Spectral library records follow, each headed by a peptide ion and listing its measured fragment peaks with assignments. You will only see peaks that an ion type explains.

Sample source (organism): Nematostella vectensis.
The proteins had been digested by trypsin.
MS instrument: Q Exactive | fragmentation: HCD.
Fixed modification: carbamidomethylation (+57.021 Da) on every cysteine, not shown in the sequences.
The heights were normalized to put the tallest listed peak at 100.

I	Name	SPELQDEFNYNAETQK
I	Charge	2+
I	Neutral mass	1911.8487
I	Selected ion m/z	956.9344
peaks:
1599.731: 13 "y13"
1486.658: 40 "y12"
1469.623: 27 "y12-NH3"
1243.558: 13 "y10"
1114.526: 16 "y9"
967.450: 29 "y8"
913.416: 11 "y15²⁺"
853.399: 9 "y7"
690.344: 28 "y6"
670.307: 15 "b6"
576.303: 15 "y5"
555.283: 32 "b5"
505.264: 10 "y4"
427.220: 36 "b4"
399.225: 11 "a4"
376.221: 40 "y3"
314.135: 100 "b3"
296.125: 15 "b3-H2O"
286.138: 6 "a3"
230.115: 9 "int(TQ)"
227.103: 32 "int(PE)"
199.108: 9 "int(PE-CO)"
185.093: 44 "b2"
157.098: 27 "a2"
147.113: 13 "y1"
136.076: 15 "imm. Y"
Probability: 0.99

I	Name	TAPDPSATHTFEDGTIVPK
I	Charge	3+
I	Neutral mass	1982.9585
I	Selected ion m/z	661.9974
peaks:
1005.530: 4 "y9"
906.950: 10 "y17²⁺ iso1"
906.446: 8 "y17²⁺"
857.918: 5 "y16²⁺"
800.409: 45 "y15²⁺"
791.396: 9 "y15-H2O²⁺"
708.365: 4 "y13²⁺"
614.390: 5 "y6"
604.966: 15 "y17³⁺ iso1"
604.634: 9 "y17³⁺"
378.166: 4 "int(TFE)"
343.233: 9 "y3"
244.167: 100 "y2"
242.149: 4 "a3"
227.140: 11 "y2-NH3"
226.156: 16 "y2-H2O"
173.093: 20 "b2"
147.113: 24 "y1"
145.098: 51 "a2"
Probability: 0.99

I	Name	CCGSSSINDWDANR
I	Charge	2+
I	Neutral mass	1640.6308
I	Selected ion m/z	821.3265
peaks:
1321.597: 100 "y12"
1264.565: 24 "y11"
1177.529: 42 "y10"
1090.494: 53 "y9"
1003.460: 25 "y8"
890.381: 85 "y7"
776.333: 45 "y6"
661.309: 19 "y5"
534.148: 11 "b5-H2O"
475.227: 53 "y4"
465.123: 17 "b4"
437.126: 13 "a4"
378.092: 24 "b3"
360.199: 56 "y3"
321.071: 76 "b2"
175.120: 22 "y1"
133.044: 17 "a1"
Probability: 0.99

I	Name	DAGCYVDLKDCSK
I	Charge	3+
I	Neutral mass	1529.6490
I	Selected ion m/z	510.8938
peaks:
1127.543: 12 "y9"
964.481: 22 "y8"
946.466: 2 "y8-H2O"
865.411: 35 "y7"
847.392: 4 "y7-H2O"
750.384: 16 "y6"
732.369: 3 "y6-H2O"
672.801: 20 "y11²⁺"
644.285: 7 "y10²⁺"
637.302: 15 "y5"
564.276: 13 "y9²⁺"
509.204: 20 "y4"
482.745: 8 "y8²⁺"
472.239: 3 "int(DLKD)"
433.209: 7 "y7²⁺"
394.176: 12 "y3"
381.125: 15 "int(GCY)"
378.167: 7 "int(YVD)"
375.695: 12 "y6²⁺"
244.094: 6 "b3"
234.146: 7 "y2"
226.082: 3 "b3-H2O"
187.072: 36 "b2"
159.077: 100 "a2"
147.113: 12 "y1"
136.076: 74 "imm. Y"
133.044: 9 "imm. C(cam)"
130.087: 9 "y1-NH3"
129.103: 53 "y1-H2O"
Probability: 0.99

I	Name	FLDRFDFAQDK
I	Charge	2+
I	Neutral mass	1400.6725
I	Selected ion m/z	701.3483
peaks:
1255.573: 14 "b10"
1140.553: 16 "b9"
1012.488: 18 "b8"
984.499: 3 "a8"
941.441: 7 "b7"
794.386: 22 "b6"
723.341: 16 "y6"
693.326: 8 "precursor-NH3²⁺ iso1"
692.824: 7 "precursor-NH3²⁺"
608.309: 10 "y5"
514.255: 6 "y8²⁺ iso1"
513.750: 6 "y8²⁺"
461.232: 6 "y4"
373.173: 14 "y3-NH3"
372.186: 6 "y3-H2O"
262.141: 26 "y2"
244.129: 6 "y2-H2O"
233.166: 12 "a2"
147.113: 31 "y1"
130.087: 16 "y1-NH3"
129.103: 100 "y1-H2O"
120.081: 40 "imm. F"
101.072: 14 "imm. Q"
Probability: 0.99

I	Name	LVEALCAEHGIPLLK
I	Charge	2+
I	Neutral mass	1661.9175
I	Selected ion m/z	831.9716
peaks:
1321.724: 12 "y12"
1250.701: 17 "y11"
1193.603: 54 "b11"
1137.614: 35 "y10"
1080.515: 15 "b10"
977.577: 13 "y9"
777.494: 15 "y7"
726.397: 19 "y13²⁺ iso1"
725.892: 14 "y13²⁺"
661.873: 14 "y12²⁺ iso1"
661.370: 13 "y12²⁺"
640.440: 17 "y6"
526.329: 10 "b5"
470.336: 100 "y4"
413.241: 35 "b4"
342.204: 23 "b3"
324.229: 10 "int(IPL)"
300.157: 19 "int(VEA)"
260.198: 31 "y2"
213.160: 53 "b2"
185.166: 53 "a2"
147.113: 38 "y1"
130.087: 15 "y1-NH3"
129.103: 35 "y1-H2O"
Probability: 0.99